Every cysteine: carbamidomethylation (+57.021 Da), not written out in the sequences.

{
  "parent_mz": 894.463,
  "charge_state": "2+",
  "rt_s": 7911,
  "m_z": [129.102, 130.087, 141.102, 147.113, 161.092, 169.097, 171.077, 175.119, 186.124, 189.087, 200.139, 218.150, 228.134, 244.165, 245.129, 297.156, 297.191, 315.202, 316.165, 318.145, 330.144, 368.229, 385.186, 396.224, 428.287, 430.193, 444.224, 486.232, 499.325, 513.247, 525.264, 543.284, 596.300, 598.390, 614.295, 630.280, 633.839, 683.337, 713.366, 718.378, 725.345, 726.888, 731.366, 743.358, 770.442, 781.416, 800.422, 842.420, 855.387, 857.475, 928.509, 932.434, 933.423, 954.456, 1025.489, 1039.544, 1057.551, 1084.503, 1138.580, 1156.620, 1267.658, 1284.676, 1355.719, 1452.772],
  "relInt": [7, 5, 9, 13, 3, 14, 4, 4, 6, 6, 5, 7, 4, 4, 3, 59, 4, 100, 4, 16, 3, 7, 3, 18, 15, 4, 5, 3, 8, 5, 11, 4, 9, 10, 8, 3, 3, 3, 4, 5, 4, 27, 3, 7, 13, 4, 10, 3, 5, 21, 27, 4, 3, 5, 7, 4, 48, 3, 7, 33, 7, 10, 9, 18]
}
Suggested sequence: TSFPAQVEASGDVALPAK
Match confidence: near certain, 99%
Modified residues: none | Formula: C79H126N20O27 | Matched intensity: 86% | Cleavages seen: 15 of 17 | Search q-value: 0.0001 | Precursor neutral mass: 1786.911 Da | Stretches of unproven order: T1-S2, G11-D12
Peak identities: y1 (147.113), y2 (218.150), y3 (315.202), y4 (428.287), y5 (499.325), y6 (598.390), y8 (770.442), y9 (857.475), y10 (928.509), y11 (1057.551), y12 (1156.620), y13 (1284.676), y14 (1355.719), y15 (1452.772), y15 2+ (726.888), y16 2+ (800.422), b2 (189.087), b7 (731.366), y1-H2O (129.102), y1-NH3 (130.087), y2-H2O (200.139), y3-H2O (297.191), y11-H2O (1039.544), y13-NH3 (1267.658), y13-H2O 2+ (633.839), y15-NH3 2+ (718.378), b2-H2O (171.077), b3-H2O (318.145), b5-H2O (486.232), b6-H2O (614.295), b7-H2O (713.366), a2 (161.092), internal-PA-CO (141.102), internal-PA (169.097), internal-QV (228.134), internal-FP (245.129), internal-PAQ (297.156), internal-FPA (316.165), internal-PAQV (396.224), internal-FPAQ (444.224), internal-PAQVE (525.264), internal-PAQVEA (596.300)

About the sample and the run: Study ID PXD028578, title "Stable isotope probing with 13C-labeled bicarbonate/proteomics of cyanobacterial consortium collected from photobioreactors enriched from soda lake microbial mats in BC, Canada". The sample: organism: cyanobacterial consortium (Candidatus Phormidium alkaliphilum with heterotrophic bacteria); material: cell pellet; treatment: 13C-bicarbonate (2% 13C); setting: stirred photobioreactor, 16:8 h light:dark. The digest was prepared with trypsin. Instrument = Q Exactive; fragmentation = HCD.